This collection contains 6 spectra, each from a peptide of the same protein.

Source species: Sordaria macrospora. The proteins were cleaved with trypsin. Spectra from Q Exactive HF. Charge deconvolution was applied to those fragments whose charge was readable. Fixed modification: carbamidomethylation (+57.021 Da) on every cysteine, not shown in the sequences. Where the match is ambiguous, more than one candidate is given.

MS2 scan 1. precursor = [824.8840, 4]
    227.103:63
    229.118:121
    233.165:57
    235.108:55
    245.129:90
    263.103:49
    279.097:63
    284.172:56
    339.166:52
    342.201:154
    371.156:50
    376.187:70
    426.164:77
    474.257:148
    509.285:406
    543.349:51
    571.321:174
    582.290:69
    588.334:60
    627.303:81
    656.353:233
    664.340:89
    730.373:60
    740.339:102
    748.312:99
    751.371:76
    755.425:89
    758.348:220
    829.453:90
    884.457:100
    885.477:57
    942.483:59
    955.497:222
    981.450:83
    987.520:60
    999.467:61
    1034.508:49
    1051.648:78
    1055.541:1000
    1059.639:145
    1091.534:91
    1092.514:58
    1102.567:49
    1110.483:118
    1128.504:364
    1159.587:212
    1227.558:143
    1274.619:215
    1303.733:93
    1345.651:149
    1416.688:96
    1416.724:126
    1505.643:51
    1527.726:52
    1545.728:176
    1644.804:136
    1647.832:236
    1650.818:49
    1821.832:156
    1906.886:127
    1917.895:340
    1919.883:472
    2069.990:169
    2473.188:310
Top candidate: LGLGGGGDMPGSEVYDFVEAADGFAEVFPQHK, 99%
Peaks accounted for:
* 509.285 = y4
* 1128.504 = b13
* 656.353 = y5
* 955.497 = y8
* 758.348 = b9
* 1274.619 = y11
* 1159.587 = y10
* 1545.728 = y14
* 2069.990 = y18
* 1345.651 = y12
* 1227.558 = b14
* 1644.804 = y15
* 1906.886 = y17
* 229.118 = int. EV
* 1110.483 = b13-H2O
* 740.339 = b9-H2O
* 884.457 = y7
* 1416.688 = y13
* 245.129 = int. FP
* 755.425 = y6
* 981.450 = b12-H2O
* 627.303 = b8
* 426.164 = int. YDF
* 376.187 = int. FVE
* 279.097 = int. YD
* 999.467 = b12
* 284.172 = y2
* 235.108 = int. DF-CO
* 1527.726 = y14-H2O
* 1505.643 = b16
* 371.156 = int. PGSE
* 1102.567 = y9
* 263.103 = int. DF

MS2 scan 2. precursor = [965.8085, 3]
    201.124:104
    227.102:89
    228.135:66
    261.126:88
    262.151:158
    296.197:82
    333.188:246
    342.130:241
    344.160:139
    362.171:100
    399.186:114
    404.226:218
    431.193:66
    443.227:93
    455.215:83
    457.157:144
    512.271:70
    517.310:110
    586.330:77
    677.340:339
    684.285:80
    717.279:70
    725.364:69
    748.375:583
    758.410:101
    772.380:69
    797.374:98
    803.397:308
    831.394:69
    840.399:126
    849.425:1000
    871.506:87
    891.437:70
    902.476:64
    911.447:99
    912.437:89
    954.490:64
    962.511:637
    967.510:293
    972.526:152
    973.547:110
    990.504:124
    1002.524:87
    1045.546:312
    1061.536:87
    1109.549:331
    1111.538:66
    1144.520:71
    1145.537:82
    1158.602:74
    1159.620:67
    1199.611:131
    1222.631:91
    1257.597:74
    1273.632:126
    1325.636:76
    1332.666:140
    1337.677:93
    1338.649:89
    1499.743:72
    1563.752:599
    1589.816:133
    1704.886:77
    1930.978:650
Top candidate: LSLSEPYTVAGVDPEDLM[Oxidation]LTACLAASR, 99%
Peaks accounted for:
* 849.425 = y8
* 962.511 = y9
* 1563.752 = y14
* 748.375 = y7
* 677.340 = y6
* 1109.549 = y10
* 1045.546 = y10-CH4SO
* 333.188 = y3
* 342.130 = int. DPE
* 404.226 = y4
* 262.151 = y2
* 457.157 = int. DPED
* 1332.666 = b13
* 344.160 = int. PYT-H2O
* 990.504 = b9
* 517.310 = y5
* 201.124 = b2
* 362.171 = int. PYT
* 1222.631 = y11
* 227.102 = int. EP
* 261.126 = int. LM[Oxidation]
* 455.215 = int. PEDL
* 296.197 = b3-H2O
* 891.437 = b8
* 512.271 = b5-H2O
* 772.380 = b7-H2O
* 228.135 = int. VAG

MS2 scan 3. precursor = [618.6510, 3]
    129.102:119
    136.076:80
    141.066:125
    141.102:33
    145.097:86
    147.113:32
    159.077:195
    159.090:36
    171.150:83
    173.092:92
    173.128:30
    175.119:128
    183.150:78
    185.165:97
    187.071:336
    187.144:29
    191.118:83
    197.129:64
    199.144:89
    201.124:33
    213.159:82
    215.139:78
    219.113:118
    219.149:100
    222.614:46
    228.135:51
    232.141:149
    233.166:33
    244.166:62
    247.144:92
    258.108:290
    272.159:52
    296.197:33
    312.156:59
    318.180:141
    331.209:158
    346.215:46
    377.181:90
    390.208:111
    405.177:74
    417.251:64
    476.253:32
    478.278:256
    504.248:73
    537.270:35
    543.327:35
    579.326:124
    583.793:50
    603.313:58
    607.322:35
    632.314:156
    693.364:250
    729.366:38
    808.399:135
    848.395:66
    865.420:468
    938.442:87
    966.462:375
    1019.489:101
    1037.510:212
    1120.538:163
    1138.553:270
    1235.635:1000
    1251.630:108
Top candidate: GEAFVVITATGDNTFVGR, 99%
Peaks accounted for:
* 865.420 = y8
* 966.462 = y9
* 187.071 = b2
* 258.108 = b3
* 1138.553 = y11
* 478.278 = y4
* 693.364 = y6
* 1037.510 = y10
* 159.077 = a2
* 1120.538 = y11-H2O
* 331.209 = y3
* 232.141 = y2
* 318.180 = int. AFV
* 808.399 = y7
* 175.119 = y1
* 579.326 = y5
* 219.113 = int. AF
* 1251.630 = y12
* 1019.489 = y10-H2O
* 219.149 = int. FV-CO
* 185.165 = int. VI-CO
* 173.092 = int. TA
* 247.144 = int. FV
* 377.181 = a4
* 199.144 = int. VV
* 145.097 = int. TA-CO
* 171.150 = int. VV-CO
* 191.118 = int. AF-CO
* 213.159 = int. VI
* 215.139 = int. IT
* 405.177 = b4
* 504.248 = b5
* 848.395 = y8-NH3
* 417.251 = int. AFVV
* 197.129 = int. IT-H2O
* 603.313 = b6
* 346.215 = int. FVV
* 476.253 = a5
* 187.144 = int. IT-CO

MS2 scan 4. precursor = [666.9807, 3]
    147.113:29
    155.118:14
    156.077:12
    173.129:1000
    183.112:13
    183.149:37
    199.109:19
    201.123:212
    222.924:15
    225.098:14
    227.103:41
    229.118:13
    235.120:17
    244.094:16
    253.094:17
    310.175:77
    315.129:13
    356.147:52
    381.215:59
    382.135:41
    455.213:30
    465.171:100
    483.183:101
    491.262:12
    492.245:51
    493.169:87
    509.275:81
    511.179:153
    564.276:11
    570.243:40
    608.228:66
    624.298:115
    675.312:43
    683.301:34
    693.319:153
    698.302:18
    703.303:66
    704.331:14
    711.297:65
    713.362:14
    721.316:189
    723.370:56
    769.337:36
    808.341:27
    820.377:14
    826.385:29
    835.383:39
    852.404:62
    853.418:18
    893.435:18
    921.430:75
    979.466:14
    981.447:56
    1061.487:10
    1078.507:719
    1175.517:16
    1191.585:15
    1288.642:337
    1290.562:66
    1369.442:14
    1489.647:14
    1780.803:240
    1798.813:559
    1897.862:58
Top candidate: TVEEDHPIPEEVDQAYK, 99%
Peaks accounted for:
* 173.129 = a2
* 1078.507 = y9
* 1798.813 = y15
* 1288.642 = y11
* 1780.803 = y15-H2O
* 201.123 = b2
* 511.179 = int. EEDH
* 624.298 = y5
* 509.275 = y4
* 310.175 = y2
* 921.430 = b8
* 711.297 = b6
* 852.404 = y7
* 381.215 = y3
* 1897.862 = y16
* 981.447 = y8
* 723.370 = y6
* 356.147 = b6(2+)
* 492.245 = y4-NH3
* 227.103 = int. PE
* 382.135 = int. EDH
* 570.243 = int. PEEVD
* 835.383 = y14(2+)
* 683.301 = a6
* 455.213 = int. PEEV
* 826.385 = y14-H2O(2+)
* 147.113 = y1
* 808.341 = b7
* 199.109 = int. PE-CO
* 698.302 = int. PEEVDQ
* 893.435 = a8
* 253.094 = int. DH
* 235.120 = int. HP
* 244.094 = int. DQ
* 1191.585 = y10
* 225.098 = int. DH-CO
* 713.362 = y12(2+)
* 315.129 = int. DQA
* 229.118 = int. VE
* 183.112 = b2-H2O
* 491.262 = y4-H2O
* 1061.487 = y9-NH3

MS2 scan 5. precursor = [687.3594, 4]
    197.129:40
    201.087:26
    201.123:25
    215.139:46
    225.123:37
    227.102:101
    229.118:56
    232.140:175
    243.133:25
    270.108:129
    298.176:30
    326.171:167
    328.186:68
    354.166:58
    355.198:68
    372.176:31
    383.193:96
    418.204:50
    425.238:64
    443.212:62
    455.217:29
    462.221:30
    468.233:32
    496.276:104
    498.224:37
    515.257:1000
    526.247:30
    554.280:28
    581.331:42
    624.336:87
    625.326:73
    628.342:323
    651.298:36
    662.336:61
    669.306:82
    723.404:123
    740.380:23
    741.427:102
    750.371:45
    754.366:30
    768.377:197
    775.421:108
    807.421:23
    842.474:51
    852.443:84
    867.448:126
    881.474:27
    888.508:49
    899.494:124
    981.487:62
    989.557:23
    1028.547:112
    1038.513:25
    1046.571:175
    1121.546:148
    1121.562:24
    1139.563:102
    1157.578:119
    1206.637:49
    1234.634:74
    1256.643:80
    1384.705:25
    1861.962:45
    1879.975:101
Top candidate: EIEAPEVVPGDILQVEEGTIIPADGR, 99%
Peaks accounted for:
* 515.257 = y5
* 628.342 = y6
* 768.377 = b7
* 232.140 = y2
* 326.171 = int. PEV
* 270.108 = int. PGD
* 867.448 = b8
* 899.494 = y9
* 1157.578 = y11
* 496.276 = int. PGDIL
* 1139.563 = y11-H2O
* 741.427 = y7
* 1879.975 = y18
* 227.102 = int. PE
* 383.193 = int. PGDI
* 624.336 = int. PGDILQ
* 669.306 = b6
* 1256.643 = y12
* 328.186 = int. EVV
* 425.238 = int. PEVV
* 443.212 = b4
* 354.166 = b3-H2O
* 229.118 = int. EV
* 842.474 = y8
* 418.204 = y4
* 215.139 = a2
* 1861.962 = y18-H2O
* 750.371 = b7-H2O
* 197.129 = int. VP
* 225.123 = b2-H2O
* 651.298 = b6-H2O
* 372.176 = b3
* 201.087 = int. EA
* 201.123 = int. EV-CO
* 1384.705 = y13
* 243.133 = b2
* 740.380 = a7

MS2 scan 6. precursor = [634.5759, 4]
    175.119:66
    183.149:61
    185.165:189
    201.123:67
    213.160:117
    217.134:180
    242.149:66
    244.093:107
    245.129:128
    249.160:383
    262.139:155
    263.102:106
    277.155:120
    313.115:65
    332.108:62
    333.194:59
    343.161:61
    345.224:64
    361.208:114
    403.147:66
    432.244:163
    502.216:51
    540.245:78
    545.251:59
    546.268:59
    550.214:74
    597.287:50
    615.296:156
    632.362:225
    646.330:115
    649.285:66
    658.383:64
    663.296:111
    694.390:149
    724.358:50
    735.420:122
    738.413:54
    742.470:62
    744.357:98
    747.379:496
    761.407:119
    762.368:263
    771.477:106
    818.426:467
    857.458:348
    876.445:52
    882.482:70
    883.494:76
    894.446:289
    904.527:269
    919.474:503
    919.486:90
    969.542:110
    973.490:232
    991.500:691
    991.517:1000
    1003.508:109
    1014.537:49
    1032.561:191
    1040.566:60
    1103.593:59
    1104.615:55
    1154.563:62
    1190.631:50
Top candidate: IVTDDAFLQVDQSALTGESLAVDK, 99%
Peaks accounted for:
* 919.474 = y9
* 818.426 = y8
* 762.368 = b7
* 632.362 = y6
* 1032.561 = y10
* 185.165 = a2
* 432.244 = y4
* 615.296 = b6
* 262.139 = y2
* 761.407 = y7
* 213.160 = b2
* 361.208 = y3
* 1003.508 = b9
* 744.357 = b7-H2O
* 403.147 = int. TDDA
* 332.108 = int. TDD
* 343.161 = int. QVD
* 1103.593 = y11
* 597.287 = b6-H2O
* 1190.631 = y12
* 1014.537 = y10-H2O

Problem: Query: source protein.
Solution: Plasma membrane ATPase (SMACR_02399, A0A8S8ZI81).

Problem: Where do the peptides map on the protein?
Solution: EIEAPEVVPGDILQVEEGTIIPADGR (192-217), IVTDDAFLQVDQSALTGESLAVDK (218-241), GEAFVVITATGDNTFVGR (256-273), LSLSEPYTVAGVDPEDLMLTACLAASR (390-416), TVEEDHPIPEEVDQAYK (485-501), LGLGGGGDMPGSEVYDFVEAADGFAEVFPQHK (586-617).

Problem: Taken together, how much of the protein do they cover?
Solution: Of 914 residues, they cover 144 (16%).